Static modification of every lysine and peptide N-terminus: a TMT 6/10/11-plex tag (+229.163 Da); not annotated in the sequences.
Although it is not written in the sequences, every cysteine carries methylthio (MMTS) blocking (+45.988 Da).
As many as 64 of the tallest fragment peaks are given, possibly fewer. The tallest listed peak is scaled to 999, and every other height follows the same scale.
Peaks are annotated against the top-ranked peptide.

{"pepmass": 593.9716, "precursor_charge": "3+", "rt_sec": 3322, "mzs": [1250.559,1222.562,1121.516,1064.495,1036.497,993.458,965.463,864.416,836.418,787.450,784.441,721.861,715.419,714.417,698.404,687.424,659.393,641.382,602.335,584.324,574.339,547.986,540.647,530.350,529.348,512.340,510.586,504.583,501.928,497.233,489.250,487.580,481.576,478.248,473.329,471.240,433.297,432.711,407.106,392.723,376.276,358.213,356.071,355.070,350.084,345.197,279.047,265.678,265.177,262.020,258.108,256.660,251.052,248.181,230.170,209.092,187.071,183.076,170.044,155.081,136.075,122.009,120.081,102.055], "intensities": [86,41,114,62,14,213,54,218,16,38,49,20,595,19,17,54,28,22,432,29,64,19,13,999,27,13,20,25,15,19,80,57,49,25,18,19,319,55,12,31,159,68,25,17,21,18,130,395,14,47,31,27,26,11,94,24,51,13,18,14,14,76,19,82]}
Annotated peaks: 376.276 (y1 +K), 433.297 (y2 +G), 530.350 (y3 +P), 265.678 (y3++), 659.393 (y4 +E), 787.450 (y6 +AG), 345.197 (b1 +D), 489.250 (b3 +GS), 602.335 (b4 +L), 715.419 (b5 +I), 864.416 (b6 +C), 993.458 (b7 +Q(+0.98)), 1064.495 (b8 +A), 1121.516 (b9 +G), 1250.559 (b10 +E), 512.340 (y3-H2O), 641.382 (y4-H2O), 698.404 (y5-H2O), 471.240 (b3-H2O), 584.324 (b4-H2O), 574.339 (a4), 687.424 (a5), 836.418 (a6), 965.463 (a7), 1036.497 (a8), 1222.562 (a10), 155.081 (int. PG), 187.071 (int. GE), 251.052 (int. CQ(+0.98)-CO), 258.108 (int. Q(+0.98)AG), 279.047 (int. CQ(+0.98)), 350.084 (int. CQ(+0.98)A), 407.106 (int. CQ(+0.98)AG), 102.055 (Imm-E), 230.170 (whole tag)
Match: DGSLICQ(+0.98)AGEPGK
Est. probability: 99%
PTMs: deamidation on Q7
Formula: C69[13C]8H128N16[15N]2O25S2
Calculated monoisotopic mass: 1778.8949 Da
Precursor error: -1.1 ppm
Explained intensity: 85%
Bonds covered: 11 of 12
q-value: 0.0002
Taxon: Mus musculus
Stretches of unproven order: G2-S3

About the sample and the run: Organism: Mus musculus. The sample: strain: C57BL/6J; material: quadriceps muscle; extract: TiO2 phosphopeptide enrichment (acetyl-lysine flow-through); sex: female; mixed groups: young, aged, aged + Corylin, pooled reference. Enzyme: trypsin. The experiment used Orbitrap Fusion Lumos as its mass spectrometer.